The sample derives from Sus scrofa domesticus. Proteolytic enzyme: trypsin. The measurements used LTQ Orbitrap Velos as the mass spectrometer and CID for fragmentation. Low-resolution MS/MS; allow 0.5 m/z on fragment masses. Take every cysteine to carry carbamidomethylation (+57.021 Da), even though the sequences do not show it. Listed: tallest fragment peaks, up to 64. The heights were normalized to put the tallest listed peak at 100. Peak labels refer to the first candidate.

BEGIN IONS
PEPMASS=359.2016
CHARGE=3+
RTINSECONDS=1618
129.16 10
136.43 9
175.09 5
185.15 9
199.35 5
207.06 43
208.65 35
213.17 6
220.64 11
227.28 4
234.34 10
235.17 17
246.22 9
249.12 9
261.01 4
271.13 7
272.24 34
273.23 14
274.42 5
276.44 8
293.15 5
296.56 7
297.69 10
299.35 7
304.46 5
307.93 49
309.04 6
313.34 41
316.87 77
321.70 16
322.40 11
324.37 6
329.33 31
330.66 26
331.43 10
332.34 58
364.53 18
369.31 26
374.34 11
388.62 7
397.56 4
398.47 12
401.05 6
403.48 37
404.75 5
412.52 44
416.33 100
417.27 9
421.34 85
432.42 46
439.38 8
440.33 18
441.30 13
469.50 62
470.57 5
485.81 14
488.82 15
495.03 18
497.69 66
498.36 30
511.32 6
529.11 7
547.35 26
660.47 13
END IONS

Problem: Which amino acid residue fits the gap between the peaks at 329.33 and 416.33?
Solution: Gap of 87.00 observed, consistent with residue mass 87.03 for serine (S).

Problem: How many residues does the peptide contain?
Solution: The peptide has 10 residues.

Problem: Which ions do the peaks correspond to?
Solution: 175.09 y(1) | 272.24 y(2) | 329.33 y(3) | 416.33 y(4) | 208.65 y(4)++ | 421.34 y(8)++ | 495.03 y(9)++ | 235.17 b(2) | 547.35 b(5) | 660.47 b(6) | 374.34 b(7)++ | 511.32 y(5)-H2O | 321.70 b(6)-H2O++ | 330.66 b(6)++ or y(9)+++ | 417.27 y(4) isotope

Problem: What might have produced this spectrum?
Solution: SFKPSLSGPR, probability 0.99

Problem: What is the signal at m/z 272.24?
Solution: The signal at m/z 272.24 corresponds to y(2), namely the last 2 residues (PR), charge 1+.